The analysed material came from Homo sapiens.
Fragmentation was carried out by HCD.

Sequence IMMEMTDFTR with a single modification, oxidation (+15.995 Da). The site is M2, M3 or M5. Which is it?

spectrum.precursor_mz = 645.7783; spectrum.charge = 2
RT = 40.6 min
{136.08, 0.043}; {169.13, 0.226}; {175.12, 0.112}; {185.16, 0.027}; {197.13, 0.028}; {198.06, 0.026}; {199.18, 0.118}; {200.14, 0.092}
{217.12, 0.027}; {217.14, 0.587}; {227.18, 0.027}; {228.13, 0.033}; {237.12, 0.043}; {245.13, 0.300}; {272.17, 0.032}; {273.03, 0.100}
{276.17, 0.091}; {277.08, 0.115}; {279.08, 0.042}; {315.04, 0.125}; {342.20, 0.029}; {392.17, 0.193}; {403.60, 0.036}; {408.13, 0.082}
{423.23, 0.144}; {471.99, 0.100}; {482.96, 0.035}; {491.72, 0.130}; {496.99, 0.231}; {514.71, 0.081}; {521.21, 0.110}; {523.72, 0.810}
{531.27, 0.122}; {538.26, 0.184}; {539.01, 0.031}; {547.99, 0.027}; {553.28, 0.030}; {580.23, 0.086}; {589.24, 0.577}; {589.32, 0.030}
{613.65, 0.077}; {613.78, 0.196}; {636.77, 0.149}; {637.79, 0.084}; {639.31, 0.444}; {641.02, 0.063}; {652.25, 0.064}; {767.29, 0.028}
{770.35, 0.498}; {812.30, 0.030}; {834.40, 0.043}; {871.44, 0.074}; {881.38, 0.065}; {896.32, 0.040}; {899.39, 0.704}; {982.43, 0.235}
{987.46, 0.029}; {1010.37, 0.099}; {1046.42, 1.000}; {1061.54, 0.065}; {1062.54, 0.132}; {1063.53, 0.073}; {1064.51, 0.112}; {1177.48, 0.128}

So it is M3: IMM(ox)EMTDFTR. Agreement with b2 at 245.13, y8^2+ at 523.72 and y8 at 1046.42 is found for M3 but not for M2. With the modification on M3 there is a fit to b3 at 392.17, y6 at 770.35 and y7 at 899.39; with it on M5 there is not.

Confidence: confident
Assignments: 1046.42: y8; 523.72: y8^2+; 899.39: y7; 217.14: a2; 589.24: y9^2+; 770.35: y6; 639.31: y5; 245.13: b2; 982.43: y8-64; 613.78: prec-64^2+; 392.17: b3; 538.26: y4; 636.77: prec-18^2+; 423.23: y3; 491.72: y8-64^2+; 1177.48: y9; 277.08: M(ox)E internal; 175.12: y1; 521.21: b4; 276.17: y2; 580.23: y9-18^2+; 408.13: MM(ox)E internal; 514.71: y8-18^2+; 881.38: y7-18; 652.25: b5; 279.08: MM(ox) internal